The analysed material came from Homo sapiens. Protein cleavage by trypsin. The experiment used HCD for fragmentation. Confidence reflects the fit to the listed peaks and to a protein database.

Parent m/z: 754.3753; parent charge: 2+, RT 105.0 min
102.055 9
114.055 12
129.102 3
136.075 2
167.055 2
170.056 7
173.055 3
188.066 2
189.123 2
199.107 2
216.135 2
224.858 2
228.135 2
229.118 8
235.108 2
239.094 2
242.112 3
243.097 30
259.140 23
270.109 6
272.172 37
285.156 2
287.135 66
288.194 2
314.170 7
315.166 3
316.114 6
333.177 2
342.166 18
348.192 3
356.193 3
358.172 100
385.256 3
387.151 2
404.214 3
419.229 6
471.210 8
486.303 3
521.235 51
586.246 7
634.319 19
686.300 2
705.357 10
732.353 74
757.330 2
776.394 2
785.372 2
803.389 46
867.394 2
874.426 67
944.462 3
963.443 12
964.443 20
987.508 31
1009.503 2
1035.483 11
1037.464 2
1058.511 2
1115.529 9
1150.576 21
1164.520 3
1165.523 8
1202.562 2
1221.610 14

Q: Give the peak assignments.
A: 333.177 -> y3 +ADK; 404.214 -> y4 +A; 732.353 -> y8; 803.389 -> y9 +A; 874.426 -> y10 +A; 987.508 -> y11 +I; 1150.576 -> y12 +Y; 1221.610 -> y13 +A; 188.066 -> b2 +(carb)-SG; 287.135 -> b3 +V; 358.172 -> b4 +A; 521.235 -> b5 +Y; 634.319 -> b6 +I; 705.357 -> b7 +A; 776.394 -> b8 +A; 129.102 -> y1-H2O; 315.166 -> y3-H2O; 785.372 -> y9-H2O; 170.056 -> b2-H2O; 259.140 -> a3; 228.135 -> GVA internal; 235.108 -> AY internal; 242.112 -> PSG internal; 348.192 -> AYI internal; 419.229 -> AYIA internal; 136.075 -> Imm-Y

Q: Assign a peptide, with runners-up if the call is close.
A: (carb)-SGVAYIAAPSGSAADK [very high, 99%]

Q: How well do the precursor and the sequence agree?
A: The calculated m/z comes out at 754.3730, for an error of +3.1 ppm.

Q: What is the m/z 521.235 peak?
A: Ion: b5. m/z: 521.235. Corresponds to the first 5 residues (SGVAY), charge 1+.

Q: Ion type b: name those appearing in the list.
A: b2, b3, b4, b5, b6, b7 and b8.